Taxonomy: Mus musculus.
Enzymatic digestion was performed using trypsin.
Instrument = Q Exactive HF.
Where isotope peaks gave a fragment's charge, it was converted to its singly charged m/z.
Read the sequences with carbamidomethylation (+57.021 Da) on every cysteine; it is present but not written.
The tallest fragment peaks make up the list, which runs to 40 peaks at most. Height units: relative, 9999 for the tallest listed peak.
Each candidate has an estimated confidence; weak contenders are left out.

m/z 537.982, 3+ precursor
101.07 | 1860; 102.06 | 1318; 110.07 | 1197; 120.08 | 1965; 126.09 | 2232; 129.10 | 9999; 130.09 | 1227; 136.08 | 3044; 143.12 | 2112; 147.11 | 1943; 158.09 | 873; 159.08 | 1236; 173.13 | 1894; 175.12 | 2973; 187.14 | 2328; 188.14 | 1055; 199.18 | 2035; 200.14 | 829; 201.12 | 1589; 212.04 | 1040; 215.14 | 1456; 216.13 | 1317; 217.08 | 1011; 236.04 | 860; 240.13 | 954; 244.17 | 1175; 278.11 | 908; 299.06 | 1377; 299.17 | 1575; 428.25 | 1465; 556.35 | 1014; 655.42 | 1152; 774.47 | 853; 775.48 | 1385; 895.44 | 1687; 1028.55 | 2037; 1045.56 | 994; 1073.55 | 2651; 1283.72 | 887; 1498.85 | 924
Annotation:
* 147.11 = y1 +K
* 244.17 = y2 +P
* 428.25 = y4 +PS
* 556.35 = y5 +K
* 655.42 = y6 +V
* 1283.72 = y12
* 1498.85 = y14 +SK
* 201.12 = b2 +IS
* 129.10 = y1-H2O
* 130.09 = y1-NH3
* 173.13 = a2
* 102.06 = Imm-E
Possible sequences:
#1 ISKVEGTEIVKPSPK - 99%
Share of listed intensity explained: 36%; Bonds covered: 8 of 14; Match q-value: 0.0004; Protein: E3 ubiquitin-protein ligase RBBP6 (Rbbp6, P97868); Residues: 1167-1181; Observed mass: 1610.924 Da